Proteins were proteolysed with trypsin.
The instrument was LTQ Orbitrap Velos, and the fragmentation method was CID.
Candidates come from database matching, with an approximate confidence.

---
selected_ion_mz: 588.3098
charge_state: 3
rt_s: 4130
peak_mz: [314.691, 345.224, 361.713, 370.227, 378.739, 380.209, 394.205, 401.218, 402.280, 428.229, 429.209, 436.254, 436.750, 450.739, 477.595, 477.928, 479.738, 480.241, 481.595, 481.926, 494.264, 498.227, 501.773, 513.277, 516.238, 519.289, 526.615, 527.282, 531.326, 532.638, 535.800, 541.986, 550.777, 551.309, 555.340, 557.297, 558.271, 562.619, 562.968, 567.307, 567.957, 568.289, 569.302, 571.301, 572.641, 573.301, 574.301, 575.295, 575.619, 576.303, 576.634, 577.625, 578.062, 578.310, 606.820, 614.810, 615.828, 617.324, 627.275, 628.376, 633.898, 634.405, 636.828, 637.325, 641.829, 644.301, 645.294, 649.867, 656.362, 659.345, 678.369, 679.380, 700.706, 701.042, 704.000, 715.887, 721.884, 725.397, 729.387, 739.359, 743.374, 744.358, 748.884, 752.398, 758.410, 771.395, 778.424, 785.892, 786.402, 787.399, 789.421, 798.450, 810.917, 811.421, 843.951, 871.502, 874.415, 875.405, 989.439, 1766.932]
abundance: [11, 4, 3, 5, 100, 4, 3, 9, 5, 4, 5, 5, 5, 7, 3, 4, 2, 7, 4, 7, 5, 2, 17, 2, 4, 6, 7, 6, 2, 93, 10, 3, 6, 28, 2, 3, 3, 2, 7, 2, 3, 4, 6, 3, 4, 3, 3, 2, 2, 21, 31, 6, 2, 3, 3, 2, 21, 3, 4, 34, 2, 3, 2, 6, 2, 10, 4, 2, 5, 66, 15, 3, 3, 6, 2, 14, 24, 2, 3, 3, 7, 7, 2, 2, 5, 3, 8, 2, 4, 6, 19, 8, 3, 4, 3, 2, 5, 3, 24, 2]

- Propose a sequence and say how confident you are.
  QGFLSEVMDKPEKVR
ID confidence: near certain, 99%

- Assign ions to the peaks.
  402.28 -> y3 | 531.33 -> y4 | 628.38 -> y5 | 314.69 -> y5²⁺ | 378.74 -> y6²⁺ | 871.50 -> y7 | 436.25 -> y7²⁺ | 501.77 -> y8²⁺ | 551.31 -> y9²⁺ | 615.83 -> y10²⁺ | 659.35 -> y11²⁺ | 715.89 -> y12²⁺ | 477.60 -> y12³⁺ | 789.42 -> y13²⁺ | 526.62 -> y13³⁺ | 370.23 -> y6-NH3²⁺ | 606.82 -> y10-H2O²⁺ | 428.23 -> b4-H2O | 429.21 -> b4-NH3 | 644.30 -> b6-H2O | 645.29 -> b6-NH3 | 743.37 -> b7-H2O | 744.36 -> b7-NH3 | 874.42 -> b8-H2O | 989.44 -> b9-H2O | 785.89 -> b14-H2O²⁺ | 477.93 -> y12³⁺ iso1